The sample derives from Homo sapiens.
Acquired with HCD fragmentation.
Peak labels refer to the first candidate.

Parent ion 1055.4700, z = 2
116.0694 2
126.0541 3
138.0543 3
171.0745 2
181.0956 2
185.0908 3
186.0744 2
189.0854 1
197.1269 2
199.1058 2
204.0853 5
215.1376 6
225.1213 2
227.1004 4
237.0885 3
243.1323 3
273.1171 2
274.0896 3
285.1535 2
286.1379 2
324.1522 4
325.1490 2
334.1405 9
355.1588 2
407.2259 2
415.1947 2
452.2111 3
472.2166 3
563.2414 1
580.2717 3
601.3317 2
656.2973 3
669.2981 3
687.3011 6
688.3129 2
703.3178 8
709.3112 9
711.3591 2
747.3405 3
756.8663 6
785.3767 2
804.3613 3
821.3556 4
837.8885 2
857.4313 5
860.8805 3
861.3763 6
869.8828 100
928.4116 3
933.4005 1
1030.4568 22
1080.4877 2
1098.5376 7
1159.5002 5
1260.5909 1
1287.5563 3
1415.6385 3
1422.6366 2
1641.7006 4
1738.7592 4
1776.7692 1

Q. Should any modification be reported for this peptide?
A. No, nothing to report.

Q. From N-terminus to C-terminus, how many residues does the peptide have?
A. A total of 18 residues.

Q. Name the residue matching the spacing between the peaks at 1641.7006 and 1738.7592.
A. Observed 97.0586, residue mass 97.0528, matched to proline (P).

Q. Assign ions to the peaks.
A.
- 237.0885: y2
- 334.1405: y3
- 747.3405: y6
- 933.4005: y8
- 1030.4568: y9
- 1159.5002: y10
- 1287.5563: y11
- 1641.7006: y14
- 821.3556: y14(2+)
- 1738.7592: y15
- 869.8828: y15(2+)
- 243.1323: b2
- 860.8805: y15-H2O(2+)
- 861.3763: y15-NH3(2+)
- 225.1213: b2-H2O
- 928.4116: b16-H2O(2+)
- 215.1376: a2
- 185.0908: internal-PS
- 199.1058: internal-EP-CO
- 227.1004: internal-EP
- 324.1522: internal-EPP
- 355.1588: internal-PEQ
- 452.2111: internal-PPEQ
- 580.2717: internal-PPEQQ
- 709.3112: internal-PPEQQE

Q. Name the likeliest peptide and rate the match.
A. ELEPPEQQEPGERQEPSM
ID confidence: 99%

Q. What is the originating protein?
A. Integrin alpha-7 (ITGA7, Q13683), residues 959 to 976.

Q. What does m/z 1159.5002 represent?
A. The peak at m/z 1159.5002 is y10: the last 10 residues (EPGERQEPSM), charge 1+.

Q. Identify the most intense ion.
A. m/z 869.8828 is identified as y15(2+), representing the last 15 residues (PPEQQEPGERQEPSM), charge 2+.